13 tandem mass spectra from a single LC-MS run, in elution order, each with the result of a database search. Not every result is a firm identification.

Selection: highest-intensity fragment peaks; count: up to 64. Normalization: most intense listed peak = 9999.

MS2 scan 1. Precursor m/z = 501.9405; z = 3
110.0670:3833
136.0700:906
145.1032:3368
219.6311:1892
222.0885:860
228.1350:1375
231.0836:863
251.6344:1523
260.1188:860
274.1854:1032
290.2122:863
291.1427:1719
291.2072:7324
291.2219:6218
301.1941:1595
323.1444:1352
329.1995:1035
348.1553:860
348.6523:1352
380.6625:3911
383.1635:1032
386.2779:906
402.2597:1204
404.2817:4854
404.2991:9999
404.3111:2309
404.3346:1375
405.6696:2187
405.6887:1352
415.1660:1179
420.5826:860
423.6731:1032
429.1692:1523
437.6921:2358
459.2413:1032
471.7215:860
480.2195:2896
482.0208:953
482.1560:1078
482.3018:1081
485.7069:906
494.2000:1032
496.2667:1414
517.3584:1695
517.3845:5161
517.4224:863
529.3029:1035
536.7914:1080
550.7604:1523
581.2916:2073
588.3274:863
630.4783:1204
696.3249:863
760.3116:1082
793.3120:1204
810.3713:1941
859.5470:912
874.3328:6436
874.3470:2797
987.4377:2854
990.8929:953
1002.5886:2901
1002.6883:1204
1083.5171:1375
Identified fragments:
291.2219,y1 +K(+144.10)
404.2991,y2 +L
517.3845,y3 +L
630.4783,y4 +L
859.5470,y6 +DN
323.1444,b4++
760.3116,b5 +D
380.6625,b5++
874.3470,b6 +N
987.4377,b7 +L
550.7604,b8++ +L
274.1854,y1-NH3
429.1692,b6-NH3++
485.7069,b7-NH3++
1083.5171,b8-NH3
496.2667,precursor-NH3+++
Proposed sequence: (+144.10)-M(+15.99)THDDNLLLK(+144.10) 0.99
Formula: C59[13C]6H110N16[15N]2O20S; Matched intensity: 34%; Precursor neutral mass: 1502.800 Da; Residues whose order the peaks leave open: M1-D4

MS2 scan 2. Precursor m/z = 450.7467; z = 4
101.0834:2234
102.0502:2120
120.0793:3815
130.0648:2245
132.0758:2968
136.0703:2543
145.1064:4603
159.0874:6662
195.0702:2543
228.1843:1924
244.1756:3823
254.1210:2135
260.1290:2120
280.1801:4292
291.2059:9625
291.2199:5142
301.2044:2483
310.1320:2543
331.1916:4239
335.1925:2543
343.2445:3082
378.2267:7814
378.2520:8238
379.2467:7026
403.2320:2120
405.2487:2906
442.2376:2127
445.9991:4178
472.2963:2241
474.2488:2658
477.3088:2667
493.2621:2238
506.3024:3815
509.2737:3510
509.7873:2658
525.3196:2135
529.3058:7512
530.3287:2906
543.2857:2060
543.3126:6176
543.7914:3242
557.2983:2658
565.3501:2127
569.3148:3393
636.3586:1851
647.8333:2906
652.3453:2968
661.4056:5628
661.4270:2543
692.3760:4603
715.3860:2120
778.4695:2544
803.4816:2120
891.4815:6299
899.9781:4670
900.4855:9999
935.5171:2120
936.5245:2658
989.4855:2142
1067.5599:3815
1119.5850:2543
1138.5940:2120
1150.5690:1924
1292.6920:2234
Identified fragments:
291.2199,y1 +K(+144.10)
405.2487,y2 +N
506.3024,y3 +T
543.2857,y8++
244.1756,b1 +(+144.10)-V
343.2445,b2 +V
529.3058,b4 +EG
715.3860,b5 +W
493.2621,b7++ +NR
647.8333,b10++ +PPD
1067.5599,y8-H2O
900.4855,precursor++
Proposed sequence: (+144.10)-VVEGWNRPPDTNK(+144.10) 0.99
Formula: C74[13C]6H126N22[15N]2O23; Matched intensity: 22%; Precursor neutral mass: 1798.958 Da; Residues whose order the peaks leave open: E3-G4, N6-R7, P8-D10

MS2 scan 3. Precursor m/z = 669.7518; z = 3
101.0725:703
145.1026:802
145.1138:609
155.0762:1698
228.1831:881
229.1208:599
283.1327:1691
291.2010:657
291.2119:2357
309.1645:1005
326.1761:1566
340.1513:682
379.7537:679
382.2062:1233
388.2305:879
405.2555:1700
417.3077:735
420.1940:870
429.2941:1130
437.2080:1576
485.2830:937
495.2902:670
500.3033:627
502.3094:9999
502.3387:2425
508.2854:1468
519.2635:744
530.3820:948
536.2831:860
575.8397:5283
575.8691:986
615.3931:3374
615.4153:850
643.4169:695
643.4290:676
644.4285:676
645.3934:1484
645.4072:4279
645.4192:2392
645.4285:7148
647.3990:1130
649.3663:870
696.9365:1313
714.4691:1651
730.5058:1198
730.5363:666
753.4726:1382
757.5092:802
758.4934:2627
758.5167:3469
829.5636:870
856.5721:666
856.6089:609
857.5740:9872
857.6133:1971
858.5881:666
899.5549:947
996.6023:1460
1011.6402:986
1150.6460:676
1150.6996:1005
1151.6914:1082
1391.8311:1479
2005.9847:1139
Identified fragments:
291.2119,y1 +K(+144.10)
405.2555,y2 +N
502.3094,y3 +P
615.3931,y4 +I
714.4691,y5 +V
899.5549,y7 +GQ
996.6023,y8 +P
575.8397,y10++ +PG
417.3077,b1 +(+144.10)-K(+144.10)
530.3820,b2 +I
645.4192,b3 +D
758.4934,b4 +I
379.7537,b4++
857.5740,b5 +V
429.2941,b5++
1011.6402,b7 +PG
647.3990,b10++ +PGQ
696.9365,b11++ +V
753.4726,b12++ +I
388.2305,y2-NH3
485.2830,y3-NH3
730.5058,a4
229.1208,int(ID)
495.2902,int(PGQVI)
536.2831,int(PGPGQV)
101.0725,imm. Q
Proposed sequence: (+144.10)-K(+144.10)IDIVPGPGQVIPNK(+144.10) 0.99
Formula: C84[13C]9H159N22[15N]3O23; Matched intensity: 52%; Precursor neutral mass: 2006.234 Da; Residues whose order the peaks leave open: P6-G7, G9-Q10

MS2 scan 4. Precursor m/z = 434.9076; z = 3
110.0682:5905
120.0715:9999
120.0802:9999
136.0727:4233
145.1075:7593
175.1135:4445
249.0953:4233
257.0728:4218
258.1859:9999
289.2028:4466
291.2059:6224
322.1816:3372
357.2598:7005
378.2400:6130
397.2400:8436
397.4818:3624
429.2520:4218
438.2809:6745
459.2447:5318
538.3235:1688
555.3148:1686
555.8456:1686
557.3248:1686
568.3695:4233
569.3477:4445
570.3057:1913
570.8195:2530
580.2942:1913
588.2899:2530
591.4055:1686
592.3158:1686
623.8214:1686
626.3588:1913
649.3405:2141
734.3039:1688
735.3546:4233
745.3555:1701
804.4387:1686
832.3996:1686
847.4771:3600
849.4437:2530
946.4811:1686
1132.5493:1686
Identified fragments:
322.1816,y2 +FR
459.2447,y3 +H
588.2899,y4 +E
735.3546,y5 +F
357.2598,b2 +(+144.10)-LV
120.0802,imm. F
145.1075,cleaved tag
Proposed sequence: (+144.10)-LVPNFEHFR 0.99
Formula: C59[13C]3H91N16[15N]O14; Matched intensity: 24%; Precursor neutral mass: 1301.701 Da; Residues whose order the peaks leave open: L1-V2, P3-N4, F8-R9

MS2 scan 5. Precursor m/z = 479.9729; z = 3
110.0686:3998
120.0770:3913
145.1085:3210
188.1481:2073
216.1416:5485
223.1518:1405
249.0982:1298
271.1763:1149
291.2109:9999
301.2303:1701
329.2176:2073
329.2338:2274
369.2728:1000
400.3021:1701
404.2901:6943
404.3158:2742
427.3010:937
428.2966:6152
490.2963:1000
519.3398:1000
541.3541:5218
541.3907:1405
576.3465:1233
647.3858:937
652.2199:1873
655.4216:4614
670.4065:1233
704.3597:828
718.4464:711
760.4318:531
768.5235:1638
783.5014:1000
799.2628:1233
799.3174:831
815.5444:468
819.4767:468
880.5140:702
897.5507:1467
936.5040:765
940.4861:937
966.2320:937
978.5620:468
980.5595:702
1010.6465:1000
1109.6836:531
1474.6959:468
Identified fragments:
291.2109,y1 +K(+144.10)
541.3541,y3 +HI
670.4065,y4 +E
1109.6836,y8
329.2338,b2 +(+144.10)-AI
428.2966,b3 +V
541.3907,b4 +L
655.4216,b5 +N
768.5235,b6 +L
897.5507,b7 +E
880.5140,b7-NH3
188.1481,a1
301.2303,a2
400.3021,a3
110.0686,imm. H
145.1085,cleaved tag
Proposed sequence: (+144.10)-AIVLNLEHIK(+144.10) 0.50; alternatively (+144.10)-AIVINLEHIK(+144.10) 0.50
The I/L forms fit the peaks equally well.
Precursor neutral mass: 1436.897 Da

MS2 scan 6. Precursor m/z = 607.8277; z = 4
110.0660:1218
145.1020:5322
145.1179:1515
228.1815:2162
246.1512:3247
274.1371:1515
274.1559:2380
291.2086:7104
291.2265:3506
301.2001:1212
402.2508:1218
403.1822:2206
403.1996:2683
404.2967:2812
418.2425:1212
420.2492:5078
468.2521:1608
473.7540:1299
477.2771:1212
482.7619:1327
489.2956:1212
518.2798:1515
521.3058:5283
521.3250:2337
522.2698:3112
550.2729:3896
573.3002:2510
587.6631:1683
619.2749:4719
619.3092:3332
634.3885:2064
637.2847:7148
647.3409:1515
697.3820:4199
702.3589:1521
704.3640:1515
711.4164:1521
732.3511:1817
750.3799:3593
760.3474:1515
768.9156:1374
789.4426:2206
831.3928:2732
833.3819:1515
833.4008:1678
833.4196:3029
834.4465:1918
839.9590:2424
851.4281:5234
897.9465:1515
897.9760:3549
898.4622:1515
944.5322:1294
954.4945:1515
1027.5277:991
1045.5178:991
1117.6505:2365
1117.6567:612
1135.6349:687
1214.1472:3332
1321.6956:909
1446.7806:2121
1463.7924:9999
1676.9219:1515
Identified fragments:
420.2492,y2 +EK(+144.10)
521.3058,y3 +T
634.3885,y4 +I
697.3820,y9++
789.4426,y11++ +LA
839.9590,y12++ +T
274.1559,b1 +(+144.10)-E
403.1996,b2 +E
550.2729,b3 +F
637.2847,b4 +S
750.3799,b5 +I
851.4281,b6 +T
768.9156,b11++
833.4196,b12++ +E
897.9465,b13++ +E
954.4945,b14++ +I
402.2508,y2-H2O
1446.7806,y10-H2O
619.2749,b4-H2O
522.2698,a3
Proposed sequence: (+144.10)-EEFSITLANK(+144.10)DEEITEK(+144.10) 0.99
Formula: C98[13C]9H174N23[15N]3O37; Matched intensity: 40%; Precursor neutral mass: 2427.282 Da; Residues whose order the peaks leave open: L7-A8, N9-D11, E16-K17

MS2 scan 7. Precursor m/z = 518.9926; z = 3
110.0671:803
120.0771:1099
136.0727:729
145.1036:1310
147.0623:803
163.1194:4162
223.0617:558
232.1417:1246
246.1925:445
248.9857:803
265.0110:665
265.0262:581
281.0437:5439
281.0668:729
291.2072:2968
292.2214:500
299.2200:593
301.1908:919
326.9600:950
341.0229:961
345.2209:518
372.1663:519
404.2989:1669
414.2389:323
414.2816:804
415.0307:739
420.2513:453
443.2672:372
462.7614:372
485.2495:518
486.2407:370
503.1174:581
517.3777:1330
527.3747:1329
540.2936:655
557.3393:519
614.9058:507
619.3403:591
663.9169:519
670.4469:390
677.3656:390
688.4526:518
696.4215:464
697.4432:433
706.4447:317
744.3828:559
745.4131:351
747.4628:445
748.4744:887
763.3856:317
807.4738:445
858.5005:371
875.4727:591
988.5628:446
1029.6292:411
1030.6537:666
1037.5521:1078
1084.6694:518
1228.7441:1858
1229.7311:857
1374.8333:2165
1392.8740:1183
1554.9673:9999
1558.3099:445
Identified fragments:
404.2989,y2 +LK(+144.10)
517.3777,y3 +L
748.4744,y6 +SGS
443.2672,y7++ +H
557.3393,b4
807.4738,b6 +IH
Proposed sequence: (+144.10)-IIDAIHSGSLLK(+144.10) 0.90
Formula: C65[13C]6H123N17[15N]2O19; Matched intensity: 8%; Precursor neutral mass: 1553.956 Da; Residues whose order the peaks leave open: I1-A4, S7-S9, L11-K12

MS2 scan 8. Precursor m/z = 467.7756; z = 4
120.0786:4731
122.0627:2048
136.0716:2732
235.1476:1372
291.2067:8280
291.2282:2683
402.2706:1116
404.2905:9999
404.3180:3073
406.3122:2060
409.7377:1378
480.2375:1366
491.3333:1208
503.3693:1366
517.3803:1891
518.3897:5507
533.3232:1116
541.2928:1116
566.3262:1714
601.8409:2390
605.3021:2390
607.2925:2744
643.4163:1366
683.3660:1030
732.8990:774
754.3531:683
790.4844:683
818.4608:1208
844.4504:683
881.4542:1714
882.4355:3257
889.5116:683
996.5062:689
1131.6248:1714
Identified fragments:
503.3693,y3 +VLK(+144.10)
818.4608,b5
409.7377,b5++
1131.6248,b8 +VVD
566.3262,b8++
601.8409,b9++ +A
683.3660,b10++ +Y
732.8990,b11++ +V
541.2928,b3-NH3
120.0786,imm. F
Proposed sequence: (+144.10)-REQIFVVDAYVLK(+144.10) 0.90
Formula: C82[13C]6H142N20[15N]2O22; Matched intensity: 23%; Precursor neutral mass: 1867.073 Da; Residues whose order the peaks leave open: R1-F5, V6-D8, L12-K13

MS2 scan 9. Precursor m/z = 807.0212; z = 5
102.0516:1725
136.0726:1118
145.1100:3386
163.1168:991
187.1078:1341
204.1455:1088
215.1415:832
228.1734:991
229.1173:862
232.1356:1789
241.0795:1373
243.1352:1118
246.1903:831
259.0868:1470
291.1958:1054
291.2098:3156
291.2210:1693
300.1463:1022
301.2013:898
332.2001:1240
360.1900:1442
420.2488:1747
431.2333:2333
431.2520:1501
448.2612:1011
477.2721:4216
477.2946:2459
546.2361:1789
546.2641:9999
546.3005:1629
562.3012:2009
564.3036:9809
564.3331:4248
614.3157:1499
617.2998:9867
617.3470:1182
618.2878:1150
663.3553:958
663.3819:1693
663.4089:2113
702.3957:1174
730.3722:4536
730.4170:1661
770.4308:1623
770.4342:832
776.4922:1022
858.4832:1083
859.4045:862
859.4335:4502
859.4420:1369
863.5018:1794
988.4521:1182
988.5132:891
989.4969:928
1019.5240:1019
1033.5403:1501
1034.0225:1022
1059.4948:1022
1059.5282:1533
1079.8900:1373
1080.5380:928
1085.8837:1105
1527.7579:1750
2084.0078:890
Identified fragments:
291.2098,y1 +K(+144.10)
420.2488,y2 +E
477.2721,y3 +G
564.3036,y4 +S
663.3819,y5 +V
863.5018,y7 +SI
232.1356,b1 +(+144.10)-S
360.1900,b2 +Q
431.2333,b3 +A
546.2641,b4 +D
617.2998,b5 +A
730.3722,b6 +L
859.4335,b7 +E
988.4521,b8 +E
1059.4948,b9 +A
1085.8837,b27+++
546.3005,y4-H2O
204.1455,a1
332.2001,a2
187.1078,int(VS)
229.1173,int(LD)
Proposed sequence: (+144.10)-SQADALEEALDVDDLEADRK(+144.10)PEDLQLSIVSGEK(+144.10) 0.90
Formula: C163[13C]9H284N43[15N]3O64; Matched intensity: 53%; Precursor neutral mass: 4030.070 Da; Residues whose order the peaks leave open: L10-L26

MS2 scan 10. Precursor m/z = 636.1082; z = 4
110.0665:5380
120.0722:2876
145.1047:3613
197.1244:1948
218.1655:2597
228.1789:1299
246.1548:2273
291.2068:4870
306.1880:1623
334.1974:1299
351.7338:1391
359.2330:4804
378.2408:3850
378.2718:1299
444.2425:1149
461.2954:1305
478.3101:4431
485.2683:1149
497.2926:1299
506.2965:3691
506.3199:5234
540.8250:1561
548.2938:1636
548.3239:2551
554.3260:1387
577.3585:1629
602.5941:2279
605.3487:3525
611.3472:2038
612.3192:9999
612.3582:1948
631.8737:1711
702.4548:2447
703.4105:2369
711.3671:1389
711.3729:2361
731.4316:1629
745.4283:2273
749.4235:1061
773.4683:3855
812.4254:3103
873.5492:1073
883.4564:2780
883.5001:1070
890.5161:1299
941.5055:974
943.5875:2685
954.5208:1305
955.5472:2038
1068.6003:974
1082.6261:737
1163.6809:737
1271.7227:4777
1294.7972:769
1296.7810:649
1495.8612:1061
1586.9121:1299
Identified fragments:
378.2408,y2 +SK(+144.10)
612.3192,y4 +SM(+15.99)
711.3729,y5 +V
812.4254,y6 +T
883.4564,y7 +A
954.5208,y8 +A
246.1548,b1 +(+144.10)-T
773.4683,b6
943.5875,b8 +VA
540.8250,b9++ +H
1163.6809,b10-H2O
218.1655,a1
478.3101,a3
Proposed sequence: (+144.10)-TLFPVAVAHTIGHVAATVSM(+15.99)SK(+144.10) 0.90
Formula: C109[13C]6H189N29[15N]2O31S; Matched intensity: 31%; Precursor neutral mass: 2540.404 Da; Residues whose order the peaks leave open: L2-A6, V7-A8, T10-V14, S19-M20, S21-K22

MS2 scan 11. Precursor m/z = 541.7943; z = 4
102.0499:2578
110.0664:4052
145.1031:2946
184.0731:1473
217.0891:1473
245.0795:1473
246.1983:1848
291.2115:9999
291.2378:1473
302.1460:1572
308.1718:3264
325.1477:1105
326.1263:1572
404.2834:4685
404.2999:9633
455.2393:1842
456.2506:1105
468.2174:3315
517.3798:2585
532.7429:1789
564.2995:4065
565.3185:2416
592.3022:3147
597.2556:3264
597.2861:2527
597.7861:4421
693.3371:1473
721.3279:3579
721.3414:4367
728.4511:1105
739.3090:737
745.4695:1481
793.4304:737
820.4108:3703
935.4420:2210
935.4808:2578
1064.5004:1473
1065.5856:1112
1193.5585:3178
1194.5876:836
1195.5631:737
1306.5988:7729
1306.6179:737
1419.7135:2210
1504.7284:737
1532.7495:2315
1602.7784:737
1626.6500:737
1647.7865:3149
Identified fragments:
291.2115,y1 +K(+144.10)
404.2999,y2 +I
517.3798,y3 +L
745.4695,y5 +NN
308.1718,b1 +(+144.10)-Y
455.2393,b2 +F
592.3022,b3 +H
721.3414,b4 +E
820.4108,b5 +V
935.4420,b6 +D
468.2174,b6++
1064.5004,b7 +E
532.7429,b7++
597.2556,b8++ +E
1306.5988,b9 +L
1419.7135,b10 +I
1647.7865,b12 +NN
728.4511,y5-NH3
564.2995,a3
Proposed sequence: (+144.10)-YFHEVDEELINNLIK(+144.10) 0.99
Formula: C94[13C]6H154N22[15N]2O29; Matched intensity: 55%; Precursor neutral mass: 2163.148 Da; Residues whose order the peaks leave open: none

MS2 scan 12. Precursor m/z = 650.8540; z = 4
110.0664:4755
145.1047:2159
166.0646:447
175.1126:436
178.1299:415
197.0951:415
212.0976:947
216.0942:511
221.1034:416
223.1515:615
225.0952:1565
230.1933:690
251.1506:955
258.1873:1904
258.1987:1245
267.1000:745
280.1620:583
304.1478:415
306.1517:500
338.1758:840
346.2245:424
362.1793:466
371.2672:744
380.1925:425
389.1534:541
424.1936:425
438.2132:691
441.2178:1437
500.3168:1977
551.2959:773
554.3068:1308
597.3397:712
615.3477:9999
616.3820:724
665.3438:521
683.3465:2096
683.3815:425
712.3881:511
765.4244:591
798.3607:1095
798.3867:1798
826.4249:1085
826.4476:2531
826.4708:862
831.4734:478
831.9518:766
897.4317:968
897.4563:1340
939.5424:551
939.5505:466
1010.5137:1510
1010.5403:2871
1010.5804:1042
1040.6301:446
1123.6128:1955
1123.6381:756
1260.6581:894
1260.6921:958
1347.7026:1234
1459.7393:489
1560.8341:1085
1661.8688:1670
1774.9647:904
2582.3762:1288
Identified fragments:
441.2178,y3 +HER
554.3068,y4 +I
683.3465,y5 +E
798.3867,y6 +D
897.4317,y7 +V
1010.5137,y8 +L
1123.6128,y9 +L
1260.6581,y10 +H
1347.7026,y11 +S
1560.8341,y13 +NV
1661.8688,y14 +T
1774.9647,y15 +L
500.3168,b3 +(+144.10)-LIE
615.3477,b4 +D
712.3881,b5 +P
826.4476,b6 +N
939.5424,b7 +L
424.1936,y3-NH3
665.3438,y5-H2O
597.3397,b4-H2O
1459.7393,b12-H2O
251.1506,int(HL)
380.1925,int(EIH)
438.2132,int(NVSH)
Proposed sequence: (+144.10)-LIEDPNLTNVSHLLVDEIHER 0.99
Formula: C111[13C]3H186N31[15N]O37; Matched intensity: 49%; Precursor neutral mass: 2599.387 Da; Residues whose order the peaks leave open: L1-E3, N9-V10, H19-R21

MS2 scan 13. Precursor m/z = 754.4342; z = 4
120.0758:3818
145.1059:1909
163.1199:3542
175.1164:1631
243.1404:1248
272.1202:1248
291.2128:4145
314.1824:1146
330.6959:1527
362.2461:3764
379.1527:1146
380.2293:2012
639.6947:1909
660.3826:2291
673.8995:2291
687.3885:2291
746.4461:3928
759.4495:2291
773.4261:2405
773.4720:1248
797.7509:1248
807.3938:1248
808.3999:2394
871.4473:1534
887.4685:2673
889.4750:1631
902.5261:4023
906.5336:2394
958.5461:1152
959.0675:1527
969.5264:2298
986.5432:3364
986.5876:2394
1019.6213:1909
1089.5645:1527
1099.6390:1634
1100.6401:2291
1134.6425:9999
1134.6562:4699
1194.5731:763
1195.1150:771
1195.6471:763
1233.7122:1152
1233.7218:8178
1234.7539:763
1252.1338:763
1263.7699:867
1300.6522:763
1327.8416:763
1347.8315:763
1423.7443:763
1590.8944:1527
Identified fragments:
175.1164,y1 +R
773.4261,y7
887.4685,y8 +N
986.5432,y9 +V
1099.6390,y10 +L
660.3826,b3 +(+144.10)-K(+144.10)NE
330.6959,b3++
759.4495,b4 +V
380.2293,b4++
906.5336,b5 +F
1019.6213,b6 +L
1134.6425,b7 +D
1233.7122,b8 +V
673.8995,b9++ +I
958.5461,b14++
969.5264,y9-NH3
Proposed sequence: (+144.10)-K(+144.10)NEVFLDVIENVNILVNSNGQIVR 0.99
Formula: C128[13C]6H224N36[15N]2O40; Matched intensity: 36%; Precursor neutral mass: 3013.708 Da; Residues whose order the peaks leave open: K1-E3, E10-I14, S18-V23

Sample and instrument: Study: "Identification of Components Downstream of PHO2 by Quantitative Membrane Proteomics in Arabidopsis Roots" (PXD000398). Source organism: Arabidopsis thaliana. Experimental condition: material: root; fraction: SCX fraction 48. Enzyme: trypsin. The measurements were made on TripleTOF 5600.